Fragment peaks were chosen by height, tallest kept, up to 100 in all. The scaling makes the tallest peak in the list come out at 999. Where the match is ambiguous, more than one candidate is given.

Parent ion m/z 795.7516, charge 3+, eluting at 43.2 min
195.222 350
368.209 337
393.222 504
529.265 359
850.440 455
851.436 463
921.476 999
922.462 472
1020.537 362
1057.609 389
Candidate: KAHLMEIQVNGGSVADKVDFAR (0.60)
Annotation:
y6++: 368.209
y3: 393.222
y7: 850.440
y8: 921.476
y9: 1020.537

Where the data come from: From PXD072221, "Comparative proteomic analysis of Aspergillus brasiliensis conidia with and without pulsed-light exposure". Sample origin: Aspergillus brasiliensis CBS 101740. The protease used was trypsin. Recorded on Q Exactive HF.